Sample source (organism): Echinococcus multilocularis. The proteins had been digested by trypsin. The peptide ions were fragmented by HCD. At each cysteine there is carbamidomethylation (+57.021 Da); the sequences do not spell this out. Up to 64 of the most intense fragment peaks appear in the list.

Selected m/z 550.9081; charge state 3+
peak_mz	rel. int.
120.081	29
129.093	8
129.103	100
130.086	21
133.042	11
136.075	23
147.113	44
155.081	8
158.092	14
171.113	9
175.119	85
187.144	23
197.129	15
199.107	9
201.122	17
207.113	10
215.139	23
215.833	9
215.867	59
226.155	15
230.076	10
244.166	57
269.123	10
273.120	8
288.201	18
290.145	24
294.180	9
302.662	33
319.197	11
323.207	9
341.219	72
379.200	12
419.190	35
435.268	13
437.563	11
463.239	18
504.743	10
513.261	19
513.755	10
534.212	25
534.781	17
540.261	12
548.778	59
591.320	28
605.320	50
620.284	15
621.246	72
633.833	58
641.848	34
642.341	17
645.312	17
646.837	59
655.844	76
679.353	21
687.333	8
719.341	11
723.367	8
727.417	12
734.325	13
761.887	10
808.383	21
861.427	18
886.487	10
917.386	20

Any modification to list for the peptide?
No, there is none to report.

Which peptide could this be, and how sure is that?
{"TKDNLDDDLSDEDR": "99%"}

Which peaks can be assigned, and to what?
y1-NH3 = 158.092, y1 = 175.119, y2-NH3 = 273.120, y2 = 290.145, y3 = 419.190, y4 = 534.212, y5 = 621.246, b6 = 687.333, y6 = 734.325, b8 = 917.386